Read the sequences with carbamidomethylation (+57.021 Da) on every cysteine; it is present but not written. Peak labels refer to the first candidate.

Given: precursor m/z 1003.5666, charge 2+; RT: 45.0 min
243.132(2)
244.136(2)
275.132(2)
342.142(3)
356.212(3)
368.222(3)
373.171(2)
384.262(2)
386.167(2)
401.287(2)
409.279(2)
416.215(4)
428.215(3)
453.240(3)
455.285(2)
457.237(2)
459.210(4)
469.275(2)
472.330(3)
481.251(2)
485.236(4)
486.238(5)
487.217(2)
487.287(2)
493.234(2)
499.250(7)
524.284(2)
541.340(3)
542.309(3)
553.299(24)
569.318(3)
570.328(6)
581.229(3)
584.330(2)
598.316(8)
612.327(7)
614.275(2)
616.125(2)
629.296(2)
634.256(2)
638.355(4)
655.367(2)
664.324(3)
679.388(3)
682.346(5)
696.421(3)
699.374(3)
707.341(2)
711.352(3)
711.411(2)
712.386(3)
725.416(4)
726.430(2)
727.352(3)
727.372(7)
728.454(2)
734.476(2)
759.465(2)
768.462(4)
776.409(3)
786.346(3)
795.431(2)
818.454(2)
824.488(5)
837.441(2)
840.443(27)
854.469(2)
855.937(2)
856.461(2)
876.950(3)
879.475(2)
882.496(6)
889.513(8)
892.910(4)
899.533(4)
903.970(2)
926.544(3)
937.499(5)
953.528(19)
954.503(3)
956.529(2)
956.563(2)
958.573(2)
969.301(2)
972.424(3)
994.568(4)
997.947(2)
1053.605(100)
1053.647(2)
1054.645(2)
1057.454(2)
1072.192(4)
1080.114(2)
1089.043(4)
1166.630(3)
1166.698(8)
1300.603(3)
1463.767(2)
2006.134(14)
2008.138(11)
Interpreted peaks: 401.287 [y3+ +LLR], 472.330 [y4+ +A], 899.533 [y9+], 956.563 [y10+ +G], 1053.605 [y11+ +P], 1166.698 [y12+ +L], 889.513 [y18++], 485.236 [b5+], 598.316 [b6+ +I], 727.372 [b7+ +E], 840.443 [b8+ +L], 953.528 [b9+ +L], 1463.767 [b15+], 384.262 [y3-NH3+], 882.496 [y9-NH3+], 570.328 [a6+], 994.568 [precursor-H2O++], 2006.134 [precursor+], 243.132 [internal IE], 386.167 [internal EAGQ], 428.215 [internal GQIE], 499.250 [internal PTSAAA]
Proposed peptides: {"VEAGQIELLPGPTSAAALLR": 0.99}
Elemental formula: C89H152N24O28
Calculated mass: 2005.1208 Da
Backbone bonds with an ion: 11 of 19
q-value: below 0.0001
Order not shown by the fragments: V1-E2, A3-Q5, P12-A15, L18-R20

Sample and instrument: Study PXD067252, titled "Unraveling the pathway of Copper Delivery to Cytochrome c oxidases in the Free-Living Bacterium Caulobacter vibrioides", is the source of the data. Species sampled: Caulobacter vibrioides NA1000. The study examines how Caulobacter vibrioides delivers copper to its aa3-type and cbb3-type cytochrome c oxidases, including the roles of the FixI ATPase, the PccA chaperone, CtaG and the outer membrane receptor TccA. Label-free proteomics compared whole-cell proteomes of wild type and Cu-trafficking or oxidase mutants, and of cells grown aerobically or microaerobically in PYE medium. Proteolytic enzyme: trypsin. MS instrument: timsTOF Pro.